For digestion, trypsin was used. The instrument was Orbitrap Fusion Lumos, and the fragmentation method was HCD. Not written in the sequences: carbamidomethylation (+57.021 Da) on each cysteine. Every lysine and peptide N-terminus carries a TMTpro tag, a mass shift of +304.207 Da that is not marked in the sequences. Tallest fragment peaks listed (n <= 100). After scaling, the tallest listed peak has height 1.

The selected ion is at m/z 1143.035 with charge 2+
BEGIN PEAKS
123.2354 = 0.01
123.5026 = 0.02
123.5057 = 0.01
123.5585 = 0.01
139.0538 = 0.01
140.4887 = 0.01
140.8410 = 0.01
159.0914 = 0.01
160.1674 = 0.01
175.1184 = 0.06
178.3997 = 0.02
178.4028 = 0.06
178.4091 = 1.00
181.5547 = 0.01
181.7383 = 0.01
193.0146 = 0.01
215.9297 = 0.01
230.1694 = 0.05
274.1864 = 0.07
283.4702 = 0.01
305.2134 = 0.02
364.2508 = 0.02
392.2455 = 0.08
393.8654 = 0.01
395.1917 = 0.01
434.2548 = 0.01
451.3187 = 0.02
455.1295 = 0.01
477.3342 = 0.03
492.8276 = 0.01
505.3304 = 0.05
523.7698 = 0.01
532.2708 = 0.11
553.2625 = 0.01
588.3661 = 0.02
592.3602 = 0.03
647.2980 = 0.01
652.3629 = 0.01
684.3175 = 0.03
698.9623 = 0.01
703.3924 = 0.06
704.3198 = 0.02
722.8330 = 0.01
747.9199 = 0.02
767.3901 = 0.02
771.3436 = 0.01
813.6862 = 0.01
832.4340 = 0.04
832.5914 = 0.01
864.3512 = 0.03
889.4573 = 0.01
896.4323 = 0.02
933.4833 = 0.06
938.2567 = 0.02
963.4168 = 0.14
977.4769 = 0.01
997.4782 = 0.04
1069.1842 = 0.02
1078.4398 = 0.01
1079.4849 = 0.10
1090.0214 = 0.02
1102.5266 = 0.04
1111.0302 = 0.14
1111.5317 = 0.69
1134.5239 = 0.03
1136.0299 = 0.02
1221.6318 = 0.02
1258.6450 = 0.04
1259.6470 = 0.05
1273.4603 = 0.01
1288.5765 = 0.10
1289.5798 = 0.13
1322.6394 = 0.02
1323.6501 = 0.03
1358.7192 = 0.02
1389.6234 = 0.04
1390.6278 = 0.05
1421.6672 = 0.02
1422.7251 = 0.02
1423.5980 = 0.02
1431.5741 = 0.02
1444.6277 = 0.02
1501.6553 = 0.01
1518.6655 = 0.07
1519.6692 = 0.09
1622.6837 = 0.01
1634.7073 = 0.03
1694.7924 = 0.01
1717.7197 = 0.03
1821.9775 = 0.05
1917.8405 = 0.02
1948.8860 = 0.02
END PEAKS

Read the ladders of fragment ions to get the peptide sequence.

The precursor is at m/z 1143.035, its charge is 2+, and its neutral mass is 2284.055 Da.

y ladder as read from the C-terminus, with water plus a proton (19.018) as the base:
y1 175.1184: +156.1006 = R
y2 274.1864: +99.0680 = V
y4 532.2708: +258.0844 = tentatively E + E
y5 647.2980: +115.0272 = D
y6 704.3198: +57.0218 = G
y7 864.3512: +160.0314 = C(+57.02)
y8 963.4168: +99.0656 = V
y9 1078.4398: +115.0230 = D
y11 1288.5765: +210.1367 = a gap that could be L/I + P
y12 1389.6234: +101.0469 = T
y13 1518.6655: +129.0421 = E
Last y -> MH+ (whole peptide): 766.40 = a gap of unknown composition

b ladder from the N-terminus, baseline proton = 1.007:
b1 392.2455: +391.2382 = S with the terminal +304.21
b2 505.3304: +113.0849 = L/I
b3 652.3629: +147.0325 = M(+15.99)
b4 767.3901: +115.0272 = D
b5 896.4323: +129.0422 = E
b6 997.4782: +101.0459 = T
b 1322.6394: +325.1612 = a gap of unknown composition

What the steps support is SLM(ox)DET[210.1367]DVCGD[258.0844]VR; they leave the rest open. Mass does not tell L from I, so L stands for either.

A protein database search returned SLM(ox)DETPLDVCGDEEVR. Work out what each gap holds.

- PL: calculated 210.137, observed 210.1367
- EE: calculated 258.085, observed 258.0844
Calculated mass 2284.052 Da; observed 2284.055 Da.

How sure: firm
Fragment ions: 175.1184 -> y1+, 274.1864 -> y2+, 305.2134 -> intact tag, 364.2508 -> a1+, 392.2455 -> b1+, 477.3342 -> a2+, 505.3304 -> b2+, 532.2708 -> y4+, 588.3661 -> b3-CH4SO+, 647.2980 -> y5+, 652.3629 -> b3+, 703.3924 -> b4-CH4SO+, 704.3198 -> y6+, 767.3901 -> b4+, 832.4340 -> b5-CH4SO+, 864.3512 -> y7+, 896.4323 -> b5+, 933.4833 -> b6-CH4SO+, 963.4168 -> y8+, 997.4782 -> b6+, 1078.4398 -> y9+, 1111.0302 -> parent-CH4SO++, 1134.5239 -> parent-NH3++, 1258.6450 -> b9-CH4SO+, 1259.6470 -> b9-CH4SO+ isotope, 1288.5765 -> y11+, 1289.5798 -> y11+ isotope, 1322.6394 -> b9+, 1323.6501 -> b9+ isotope, 1389.6234 -> y12+, 1390.6278 -> y12+ isotope, 1501.6553 -> y13-NH3+, 1518.6655 -> y13+, 1519.6692 -> y13+ isotope